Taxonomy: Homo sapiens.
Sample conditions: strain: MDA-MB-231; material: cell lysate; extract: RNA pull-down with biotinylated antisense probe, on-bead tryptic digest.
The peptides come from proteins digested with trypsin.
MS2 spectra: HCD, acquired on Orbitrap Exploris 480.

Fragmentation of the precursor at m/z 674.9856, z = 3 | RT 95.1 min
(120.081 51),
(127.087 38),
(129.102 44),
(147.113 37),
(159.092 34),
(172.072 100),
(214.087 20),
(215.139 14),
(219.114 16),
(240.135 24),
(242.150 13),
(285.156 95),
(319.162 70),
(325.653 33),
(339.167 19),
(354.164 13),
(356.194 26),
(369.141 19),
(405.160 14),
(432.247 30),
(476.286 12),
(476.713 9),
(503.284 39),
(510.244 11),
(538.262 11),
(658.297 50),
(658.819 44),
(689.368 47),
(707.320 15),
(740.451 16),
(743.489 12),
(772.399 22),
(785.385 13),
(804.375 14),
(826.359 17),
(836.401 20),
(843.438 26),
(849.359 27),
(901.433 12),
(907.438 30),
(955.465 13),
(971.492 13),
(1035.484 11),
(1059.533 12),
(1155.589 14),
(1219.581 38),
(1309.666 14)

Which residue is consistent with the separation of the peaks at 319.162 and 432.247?
A gap of 113.085 fits leucine or isoleucine (L/I), residue mass 113.084.

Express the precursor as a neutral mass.
Taking the proton mass 1.00728 off the m/z and then multiplying by 3 gives 2021.935 Da.

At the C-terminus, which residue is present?
Lysine, written K.

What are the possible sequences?
NGIAFM[Oxidation]GPPSQAM[Oxidation]WALGDK
How sure: 99%
Close rivals: none

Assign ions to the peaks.
imm. F	120.081
y1-H2O	129.102
y1	147.113
imm. W	159.092
b2	172.072
int AF	219.114
int GIA	242.150
b3	285.156
y3	319.162
b4-NH3	339.167
b4	356.194
int AM[Oxidation]W	405.160
y4	432.247
y5	503.284
y12^2+	658.819
y6	689.368
b7	707.320
y7-CH4SO	772.399
b8	804.375
y7	836.401
y8-CH4SO	843.438
b9	901.433
y8	907.438
y9-CH4SO	971.492
y11-CH4SO	1155.589
y11	1219.581